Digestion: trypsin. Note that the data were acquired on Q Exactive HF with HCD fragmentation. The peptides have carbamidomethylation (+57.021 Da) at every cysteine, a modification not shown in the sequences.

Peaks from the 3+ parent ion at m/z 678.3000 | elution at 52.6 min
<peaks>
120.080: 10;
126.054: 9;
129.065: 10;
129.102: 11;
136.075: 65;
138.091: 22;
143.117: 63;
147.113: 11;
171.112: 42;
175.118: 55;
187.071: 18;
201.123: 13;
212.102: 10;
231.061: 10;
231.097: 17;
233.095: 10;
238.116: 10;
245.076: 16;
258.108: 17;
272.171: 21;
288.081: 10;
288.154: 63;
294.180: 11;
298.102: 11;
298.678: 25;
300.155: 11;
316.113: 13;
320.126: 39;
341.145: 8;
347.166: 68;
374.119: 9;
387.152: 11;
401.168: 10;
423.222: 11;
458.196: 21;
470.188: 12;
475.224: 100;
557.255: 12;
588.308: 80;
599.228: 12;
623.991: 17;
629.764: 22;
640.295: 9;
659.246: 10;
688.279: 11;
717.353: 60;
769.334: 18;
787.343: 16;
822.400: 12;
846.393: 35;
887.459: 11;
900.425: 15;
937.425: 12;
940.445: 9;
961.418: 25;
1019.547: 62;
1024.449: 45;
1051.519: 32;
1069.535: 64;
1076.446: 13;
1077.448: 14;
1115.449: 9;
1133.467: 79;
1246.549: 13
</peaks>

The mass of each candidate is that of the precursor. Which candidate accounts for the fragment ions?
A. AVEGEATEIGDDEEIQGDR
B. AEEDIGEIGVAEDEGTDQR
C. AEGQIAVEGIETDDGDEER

Answer A: AVEGEATEIGDDEEIQGDR.

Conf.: very strong
Peaks accounted for: 143.117 is a2, 171.112 is b2, 175.118 is y1, 187.071 is internal EG, 231.061 is internal DD, 231.097 is internal TE, 238.116 is y4 2+, 245.076 is internal DE, 258.108 is internal GEA, 288.081 is internal GDD, 298.102 is internal EGE-H2O, 300.155 is b3, 316.113 is internal EGE, 347.166 is y3, 374.119 is internal DEE, 387.152 is internal EGEA, 401.168 is internal IGDD, 458.196 is y4-NH3, 475.224 is y4, 557.255 is b6, 588.308 is y5, 640.295 is b7-H2O, 717.353 is y6, 769.334 is b8-H2O, 787.343 is b8, 846.393 is y7, 900.425 is b9, 961.418 is y8, 1076.446 is y9, 1077.448 is y9 isotope, 1115.449 is y10-H2O, 1133.467 is y10, 1246.549 is y11